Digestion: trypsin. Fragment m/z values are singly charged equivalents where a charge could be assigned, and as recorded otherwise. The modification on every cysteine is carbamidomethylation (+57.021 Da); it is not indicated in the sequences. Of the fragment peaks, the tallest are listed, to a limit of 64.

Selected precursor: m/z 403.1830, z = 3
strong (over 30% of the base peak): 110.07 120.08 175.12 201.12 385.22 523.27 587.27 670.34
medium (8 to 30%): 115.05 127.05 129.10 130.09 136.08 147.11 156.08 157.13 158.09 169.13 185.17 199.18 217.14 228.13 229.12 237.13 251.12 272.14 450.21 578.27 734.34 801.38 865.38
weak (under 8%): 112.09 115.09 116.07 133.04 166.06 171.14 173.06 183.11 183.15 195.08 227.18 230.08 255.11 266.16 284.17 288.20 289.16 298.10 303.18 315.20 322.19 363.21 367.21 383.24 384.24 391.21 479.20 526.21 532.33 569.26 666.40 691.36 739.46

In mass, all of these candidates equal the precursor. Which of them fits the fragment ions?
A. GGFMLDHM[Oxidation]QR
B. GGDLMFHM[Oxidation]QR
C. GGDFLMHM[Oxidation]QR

Final answer: B, GGDLMFHM[Oxidation]QR. How many b and y ions does each candidate match? 5 for A, 8 for B and 6 for C.

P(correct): 0.99
Fragment matches:
110.07	imm(H)
112.09	imm(R-NH3)
115.05	b2
120.08	imm(F)
158.09	y1-NH3
175.12	y1
230.08	b3
303.18	y2
450.21	y3
523.27	y4-CH4SO
587.27	y4
670.34	y5-CH4SO
734.34	y5
801.38	y6-CH4SO
865.38	y6